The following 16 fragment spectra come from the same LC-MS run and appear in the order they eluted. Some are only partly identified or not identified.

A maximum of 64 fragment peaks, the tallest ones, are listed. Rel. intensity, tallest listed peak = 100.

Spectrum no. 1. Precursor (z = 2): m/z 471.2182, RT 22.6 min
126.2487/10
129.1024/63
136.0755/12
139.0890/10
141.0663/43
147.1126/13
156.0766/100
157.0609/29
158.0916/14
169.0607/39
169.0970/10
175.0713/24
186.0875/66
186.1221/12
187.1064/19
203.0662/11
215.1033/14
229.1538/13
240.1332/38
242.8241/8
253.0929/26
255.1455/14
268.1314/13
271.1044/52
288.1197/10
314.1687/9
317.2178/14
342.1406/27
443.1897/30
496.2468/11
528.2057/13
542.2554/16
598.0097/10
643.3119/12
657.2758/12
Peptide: ANVDVTADH
Probability: 0.99
Mods: none
Peptide ends: one end was not made by the enzyme
Peak assignments:
156.08: y1
158.09: a2
169.06: b2-NH3
186.09: b2
187.11: int(VD-CO)
215.10: int(VD)
253.09: y2-H2O
268.13: b3-NH3
271.10: y2
288.12: int(TAD)
314.17: int(VDV)
342.14: y3
443.19: y4
542.26: y5
657.28: y6

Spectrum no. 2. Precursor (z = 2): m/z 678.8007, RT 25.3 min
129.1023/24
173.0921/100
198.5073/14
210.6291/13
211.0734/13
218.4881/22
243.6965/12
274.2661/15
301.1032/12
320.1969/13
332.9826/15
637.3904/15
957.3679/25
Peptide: KPDDDEEGAINPG
Probability: 0.60
Peak assignments:
173.09: y2
957.37: b9

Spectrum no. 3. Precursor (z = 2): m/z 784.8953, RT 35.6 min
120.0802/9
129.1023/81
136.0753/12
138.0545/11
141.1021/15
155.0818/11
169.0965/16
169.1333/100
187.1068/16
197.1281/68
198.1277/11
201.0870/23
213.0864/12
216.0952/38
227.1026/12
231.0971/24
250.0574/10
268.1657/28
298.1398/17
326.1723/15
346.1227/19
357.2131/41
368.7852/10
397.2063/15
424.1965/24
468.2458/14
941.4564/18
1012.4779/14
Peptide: TEDAKPVEAAAEPVAA
Probability: 0.90
Mods: none
Protein: Conserved lysine-rich protein, putative (AFUA_4G12450, Q4WQD6)
Peptide ends: one end was not made by the enzyme
Peak assignments:
213.09: b2-H2O
231.10: b2
268.17: int(PVA)
298.14: int(AEP)
326.17: int(PVE)
346.12: b3
357.21: y4
397.21: int(PVEA)
468.25: y5-H2O
941.46: b9

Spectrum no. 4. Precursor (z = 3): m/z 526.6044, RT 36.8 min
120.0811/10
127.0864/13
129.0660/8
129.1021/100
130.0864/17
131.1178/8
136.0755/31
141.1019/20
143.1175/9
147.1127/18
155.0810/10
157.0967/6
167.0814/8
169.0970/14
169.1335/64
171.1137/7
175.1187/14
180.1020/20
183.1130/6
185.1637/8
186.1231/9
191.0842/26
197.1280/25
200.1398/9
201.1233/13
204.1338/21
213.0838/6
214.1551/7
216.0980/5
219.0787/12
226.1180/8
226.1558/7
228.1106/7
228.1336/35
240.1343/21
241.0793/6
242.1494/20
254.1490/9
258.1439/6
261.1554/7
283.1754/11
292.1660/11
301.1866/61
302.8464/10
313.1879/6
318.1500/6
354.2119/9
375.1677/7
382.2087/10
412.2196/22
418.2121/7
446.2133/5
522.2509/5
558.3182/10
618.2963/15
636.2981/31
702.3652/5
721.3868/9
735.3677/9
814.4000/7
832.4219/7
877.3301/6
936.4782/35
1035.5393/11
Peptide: GGLM(ox)APVGGTYKEPGK
Probability: 0.99
Mods: oxidation on M4
Peptide ends: one end was not made by the enzyme
Peak assignments:
129.10: y1-H2O
130.09: y1-NH3
136.08: immonium Y
147.11: y1
186.12: y2-H2O
200.14: a3
204.13: y2
216.10: int(GGT)
228.13: b3
254.15: int(PVG)
283.18: y3-H2O
301.19: y3
318.15: int(GLM(ox))
375.17: b4
382.21: b5-CH4SO
412.22: y4-H2O
522.25: int(TYKE)
558.32: y5
721.39: y6
936.48: y9
1035.54: y10

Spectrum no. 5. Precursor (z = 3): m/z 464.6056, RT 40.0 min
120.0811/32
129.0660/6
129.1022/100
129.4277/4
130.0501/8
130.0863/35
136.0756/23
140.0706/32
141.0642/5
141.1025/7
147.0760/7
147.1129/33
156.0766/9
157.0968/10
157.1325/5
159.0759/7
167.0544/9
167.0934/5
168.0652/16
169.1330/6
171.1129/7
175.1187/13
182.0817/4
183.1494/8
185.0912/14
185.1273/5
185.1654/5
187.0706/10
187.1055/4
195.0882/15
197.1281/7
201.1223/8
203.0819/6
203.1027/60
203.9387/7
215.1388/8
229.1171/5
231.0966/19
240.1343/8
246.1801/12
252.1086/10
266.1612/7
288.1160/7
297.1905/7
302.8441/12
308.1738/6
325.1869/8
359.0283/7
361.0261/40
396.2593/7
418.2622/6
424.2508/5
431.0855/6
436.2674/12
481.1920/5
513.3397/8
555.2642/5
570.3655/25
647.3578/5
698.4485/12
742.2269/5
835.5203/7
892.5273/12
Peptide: TEGVLGHKGPGLVK
Probability: 0.99
Mods: none
Peptide ends: one end was not made by the enzyme
Peak assignments:
129.10: y1-H2O
130.09: y1-NH3
147.11: y1
203.10: a2
231.10: b2
246.18: y2
288.12: b3
308.17: int(LGH)
325.19: int(GPGL)
418.26: y8++
436.27: int(LGHK)
513.34: y5
570.37: y6
698.45: y7
835.52: y8
892.53: y9

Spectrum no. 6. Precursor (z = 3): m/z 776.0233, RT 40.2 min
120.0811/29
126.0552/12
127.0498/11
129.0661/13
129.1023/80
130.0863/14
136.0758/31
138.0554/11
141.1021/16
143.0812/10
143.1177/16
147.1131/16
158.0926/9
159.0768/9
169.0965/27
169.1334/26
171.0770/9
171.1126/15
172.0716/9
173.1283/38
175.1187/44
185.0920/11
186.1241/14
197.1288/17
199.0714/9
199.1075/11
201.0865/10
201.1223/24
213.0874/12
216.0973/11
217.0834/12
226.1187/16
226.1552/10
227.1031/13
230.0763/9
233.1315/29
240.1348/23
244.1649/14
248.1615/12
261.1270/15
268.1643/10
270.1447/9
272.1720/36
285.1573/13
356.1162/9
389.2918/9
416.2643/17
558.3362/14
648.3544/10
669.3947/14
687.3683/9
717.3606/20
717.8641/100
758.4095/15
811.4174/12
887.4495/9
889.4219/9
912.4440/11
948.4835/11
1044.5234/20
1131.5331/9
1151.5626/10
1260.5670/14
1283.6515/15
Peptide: GDNSEASFGGVDKNHYTGELTK
Probability: 0.90
Mods: none
Peptide ends: one end was not made by the enzyme
Peak assignments:
120.08: immonium F
129.10: y1-H2O
130.09: y1-NH3
136.08: immonium Y
147.11: y1
248.16: y2
356.12: b4-H2O
648.35: y6
811.42: y7
912.44: y17++
948.48: y8
1044.52: y9-H2O

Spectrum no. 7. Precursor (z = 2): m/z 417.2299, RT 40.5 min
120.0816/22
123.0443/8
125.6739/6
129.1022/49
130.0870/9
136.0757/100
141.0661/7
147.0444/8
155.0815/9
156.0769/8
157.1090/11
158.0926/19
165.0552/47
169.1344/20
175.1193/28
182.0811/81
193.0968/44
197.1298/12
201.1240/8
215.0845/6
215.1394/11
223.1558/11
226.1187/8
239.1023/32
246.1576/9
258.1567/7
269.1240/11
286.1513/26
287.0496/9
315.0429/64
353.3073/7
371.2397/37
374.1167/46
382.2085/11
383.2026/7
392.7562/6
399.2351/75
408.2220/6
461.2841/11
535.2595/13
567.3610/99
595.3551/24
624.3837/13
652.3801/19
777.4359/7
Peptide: KIPQAGGY
Probability: 0.25
Peak assignments:
136.08: immonium Y
182.08: y1
239.10: y2
408.22: p-H2O++
567.36: a6
595.36: b6
624.38: a7
652.38: b7

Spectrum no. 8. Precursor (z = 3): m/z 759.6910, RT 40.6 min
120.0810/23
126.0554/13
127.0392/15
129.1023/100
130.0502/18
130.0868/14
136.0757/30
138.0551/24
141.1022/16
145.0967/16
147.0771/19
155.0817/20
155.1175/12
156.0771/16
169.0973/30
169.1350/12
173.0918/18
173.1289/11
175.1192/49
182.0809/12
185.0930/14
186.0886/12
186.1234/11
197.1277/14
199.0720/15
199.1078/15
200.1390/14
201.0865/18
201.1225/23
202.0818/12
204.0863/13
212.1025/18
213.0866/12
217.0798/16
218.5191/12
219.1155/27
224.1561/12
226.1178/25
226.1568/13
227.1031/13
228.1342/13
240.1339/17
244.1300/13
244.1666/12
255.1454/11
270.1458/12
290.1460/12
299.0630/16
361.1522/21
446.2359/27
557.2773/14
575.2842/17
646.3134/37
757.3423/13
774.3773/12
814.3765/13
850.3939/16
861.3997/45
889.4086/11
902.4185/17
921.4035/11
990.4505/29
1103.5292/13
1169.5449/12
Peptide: NKATAESEAASNLESQAEGVDR
Probability: 0.90
Mods: none
Peptide ends: one end was not made by the enzyme
Peak assignments:
175.12: y1
226.12: b2-NH3
244.13: int(ATA)
290.15: y2
446.24: y4
557.28: y5-H2O
575.28: y5
646.31: y6
757.34: y7-NH3
774.38: y7
861.40: y8
902.42: b9
990.45: y9
1103.53: y10

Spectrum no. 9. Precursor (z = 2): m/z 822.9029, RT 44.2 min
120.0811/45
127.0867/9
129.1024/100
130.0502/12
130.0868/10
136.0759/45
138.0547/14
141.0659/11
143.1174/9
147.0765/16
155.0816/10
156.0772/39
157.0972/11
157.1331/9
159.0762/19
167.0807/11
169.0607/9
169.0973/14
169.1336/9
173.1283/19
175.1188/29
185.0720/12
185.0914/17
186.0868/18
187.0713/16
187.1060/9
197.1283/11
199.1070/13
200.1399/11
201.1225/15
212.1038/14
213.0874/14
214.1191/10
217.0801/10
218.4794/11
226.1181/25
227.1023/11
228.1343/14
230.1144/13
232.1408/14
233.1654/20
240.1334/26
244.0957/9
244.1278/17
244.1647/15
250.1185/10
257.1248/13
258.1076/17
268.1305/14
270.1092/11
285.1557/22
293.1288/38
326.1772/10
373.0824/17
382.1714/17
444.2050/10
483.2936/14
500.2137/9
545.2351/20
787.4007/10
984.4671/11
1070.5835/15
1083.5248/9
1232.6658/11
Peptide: QGVNYVSESVQQAVH
Probability: 0.75
Peak assignments:
136.08: immonium Y
156.08: y1
169.06: b2-NH3
186.09: b2
268.13: b3-NH3
285.16: b3
326.18: y3
382.17: b4-NH3
545.24: b5-NH3
984.47: y9
1083.52: y10

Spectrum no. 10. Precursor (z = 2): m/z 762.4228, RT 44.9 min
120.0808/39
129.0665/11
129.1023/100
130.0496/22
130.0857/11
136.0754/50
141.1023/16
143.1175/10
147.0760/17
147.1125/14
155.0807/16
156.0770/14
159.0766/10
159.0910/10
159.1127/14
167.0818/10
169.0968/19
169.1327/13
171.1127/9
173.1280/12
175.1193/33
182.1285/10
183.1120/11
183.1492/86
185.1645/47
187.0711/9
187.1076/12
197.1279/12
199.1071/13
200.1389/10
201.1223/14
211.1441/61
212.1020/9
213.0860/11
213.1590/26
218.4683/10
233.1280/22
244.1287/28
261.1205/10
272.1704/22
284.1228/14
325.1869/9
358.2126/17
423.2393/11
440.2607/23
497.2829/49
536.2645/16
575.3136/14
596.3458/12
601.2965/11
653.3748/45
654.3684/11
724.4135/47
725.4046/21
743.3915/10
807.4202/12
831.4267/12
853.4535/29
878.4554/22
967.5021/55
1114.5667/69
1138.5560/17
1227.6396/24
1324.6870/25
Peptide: KAPLFNEAGVGPPAR
Probability: 0.99
Mods: none
Protein: Hydrophobic surface binding protein A (NFIA_004090, A1DK14)
Peptide ends: one end was not made by the enzyme
Peak assignments:
120.08: immonium F
175.12: y1
182.13: b2-H2O
183.11: b2-NH3
200.14: b2
358.21: int(PLF)
423.24: y4-NH3
440.26: y4
497.28: y5
596.35: y6
601.30: int(PLFNE)
653.37: y7
654.37: b6-NH3
724.41: y8
853.45: y9
967.50: y10
1114.57: y11
1227.64: y12
1324.69: y13

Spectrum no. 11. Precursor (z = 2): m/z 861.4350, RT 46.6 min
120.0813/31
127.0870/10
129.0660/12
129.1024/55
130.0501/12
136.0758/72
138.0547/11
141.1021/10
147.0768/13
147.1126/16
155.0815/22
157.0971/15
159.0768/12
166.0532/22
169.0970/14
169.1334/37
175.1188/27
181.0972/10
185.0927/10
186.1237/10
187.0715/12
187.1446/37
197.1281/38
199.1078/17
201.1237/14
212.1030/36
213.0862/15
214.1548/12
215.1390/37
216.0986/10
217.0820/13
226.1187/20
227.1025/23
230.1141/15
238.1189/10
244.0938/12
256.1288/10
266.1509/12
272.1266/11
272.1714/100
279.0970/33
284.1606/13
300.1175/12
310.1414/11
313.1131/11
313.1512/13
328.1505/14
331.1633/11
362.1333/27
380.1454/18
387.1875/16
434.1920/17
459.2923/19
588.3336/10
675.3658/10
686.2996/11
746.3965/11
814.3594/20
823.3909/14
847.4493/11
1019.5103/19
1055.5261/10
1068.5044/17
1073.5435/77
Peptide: YDTLGVPETASEAQLK
Probability: 0.99
Mods: none
Peptide ends: one end was not made by the enzyme
Peak assignments:
129.10: y1-H2O
136.08: immonium Y
147.11: y1
279.10: b2
310.14: int(PET-H2O)
328.15: int(PET)
362.13: b3-H2O
380.15: b3
387.19: int(DTLG)
459.29: y4
588.33: y5
675.37: y6
746.40: y7
847.45: y8
1055.53: y10-H2O
1073.54: y10

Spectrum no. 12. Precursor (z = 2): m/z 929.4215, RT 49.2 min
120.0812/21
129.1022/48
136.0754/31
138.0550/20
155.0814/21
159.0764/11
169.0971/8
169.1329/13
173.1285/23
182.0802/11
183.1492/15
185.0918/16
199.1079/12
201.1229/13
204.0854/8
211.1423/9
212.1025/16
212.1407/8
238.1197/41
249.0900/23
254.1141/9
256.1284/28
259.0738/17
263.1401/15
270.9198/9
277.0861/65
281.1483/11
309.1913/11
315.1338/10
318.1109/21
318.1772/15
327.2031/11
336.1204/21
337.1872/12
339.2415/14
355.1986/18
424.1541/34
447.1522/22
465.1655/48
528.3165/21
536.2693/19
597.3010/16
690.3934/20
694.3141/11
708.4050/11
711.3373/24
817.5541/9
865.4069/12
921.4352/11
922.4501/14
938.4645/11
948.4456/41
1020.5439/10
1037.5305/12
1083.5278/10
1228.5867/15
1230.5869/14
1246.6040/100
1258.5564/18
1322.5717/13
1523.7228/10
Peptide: STM(ox)EFPLDRDNPGTVY
Probability: 0.90
Mods: oxidation on M3
Peptide ends: one end was not made by the enzyme
Peak assignments:
120.08: immonium F
136.08: immonium Y
182.08: y1
238.12: int(PGT-H2O)
256.13: int(PGT)
263.14: y2-H2O
281.15: y2
318.11: b3-H2O
336.12: b3
355.20: int(PGTV)
424.15: int(M(ox)EF)
447.15: b4-H2O
465.17: b4
536.27: y5
597.30: int(PLDRD)
711.34: int(PLDRDN)
921.44: y8
1228.59: y11-H2O
1246.60: y11
1258.56: b11-CH4SO
1322.57: b11

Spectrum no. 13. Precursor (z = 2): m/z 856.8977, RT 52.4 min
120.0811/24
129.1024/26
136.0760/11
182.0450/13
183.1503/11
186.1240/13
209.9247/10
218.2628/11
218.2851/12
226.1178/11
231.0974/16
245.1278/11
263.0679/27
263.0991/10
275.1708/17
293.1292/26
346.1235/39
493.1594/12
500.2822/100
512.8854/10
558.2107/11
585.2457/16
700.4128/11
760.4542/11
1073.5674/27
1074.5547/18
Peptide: TEDM(ox)FPFESLPQGAK
Probability: 0.90
Mods: oxidation on M4
Peptide ends: one end was not made by the enzyme
Peak assignments:
120.08: immonium F
129.10: y1-H2O
226.12: int(PQ)
231.10: b2
245.13: int(FP)
263.07: int(DM(ox))
275.17: y3
346.12: b3
493.16: b4
500.28: y5
1073.57: y10

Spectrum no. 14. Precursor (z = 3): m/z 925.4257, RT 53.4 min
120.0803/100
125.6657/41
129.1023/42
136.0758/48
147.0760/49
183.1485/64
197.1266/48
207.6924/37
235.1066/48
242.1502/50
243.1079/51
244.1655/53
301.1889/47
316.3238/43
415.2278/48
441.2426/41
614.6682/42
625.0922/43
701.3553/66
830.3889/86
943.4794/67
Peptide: DFGADNTGQNDAAGAIQNAIEAGASNGPK
Probability: 0.60
Peak assignments:
120.08: immonium F
129.10: y1-H2O
235.11: a2
242.15: int(IQ)
243.11: int(QN)
244.17: y2
301.19: y3
415.23: y4
701.36: y8
830.39: y9
943.48: y10

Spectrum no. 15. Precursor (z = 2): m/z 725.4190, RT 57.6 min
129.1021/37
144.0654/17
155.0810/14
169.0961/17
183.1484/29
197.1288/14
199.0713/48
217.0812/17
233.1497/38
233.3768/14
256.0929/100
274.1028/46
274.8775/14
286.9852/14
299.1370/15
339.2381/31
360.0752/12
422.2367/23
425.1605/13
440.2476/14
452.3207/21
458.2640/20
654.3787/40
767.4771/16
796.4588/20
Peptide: DTGAPIKIPVGPATL
Probability: 0.90
Mods: none
Peptide ends: one end was not made by the enzyme
Peak assignments:
155.08: int(GP)
169.10: int(AP)
197.13: int(PV)
199.07: b2-H2O
217.08: b2
233.15: y2
256.09: b3-H2O
274.10: b3
339.24: int(PIK)
422.24: int(PVGPA)
440.25: y5-H2O
452.32: int(PIKI)
458.26: y5
654.38: y7
767.48: y8
796.46: b8

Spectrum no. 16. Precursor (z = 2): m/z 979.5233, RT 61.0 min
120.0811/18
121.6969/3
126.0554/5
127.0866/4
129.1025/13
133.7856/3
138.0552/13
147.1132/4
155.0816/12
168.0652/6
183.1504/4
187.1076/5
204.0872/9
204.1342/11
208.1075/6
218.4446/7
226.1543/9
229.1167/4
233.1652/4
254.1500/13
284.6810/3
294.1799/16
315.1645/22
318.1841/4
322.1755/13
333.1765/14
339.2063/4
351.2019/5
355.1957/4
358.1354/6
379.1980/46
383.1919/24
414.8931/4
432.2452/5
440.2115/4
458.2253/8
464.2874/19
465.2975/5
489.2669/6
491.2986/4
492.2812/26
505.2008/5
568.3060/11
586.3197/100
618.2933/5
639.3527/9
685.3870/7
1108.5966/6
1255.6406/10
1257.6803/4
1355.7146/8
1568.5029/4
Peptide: QPLGLFINNEFVPGVEGK
Probability: 0.90
Mods: none
Peptide ends: one end was not made by the enzyme
Peak assignments:
120.08: immonium F
127.09: int(PG-CO)
129.10: y1-H2O
147.11: y1
155.08: int(PG)
187.11: y2-NH3
204.13: y2
208.11: b2-H2O
229.12: int(VE)
254.15: int(VPG)
315.16: y3-H2O
318.18: int(GLF)
322.18: b3-NH3
333.18: y3
339.21: b3
358.14: int(NNE)
379.20: b4-NH3
383.19: int(PGVE)
432.25: y4
440.21: int(PGVEG)
489.27: y5
491.30: b5-H2O
492.28: b5-NH3
505.20: int(NNEF)
568.31: y6-H2O
586.32: y6
639.35: b6-NH3
685.39: y7
1255.64: b11-H2O

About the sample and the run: Sample details: material: conidial surface peptides (trypsin shaving); medium: potato dextrose agar. Digestion protease: trypsin. The measurements were made on Q Exactive HF.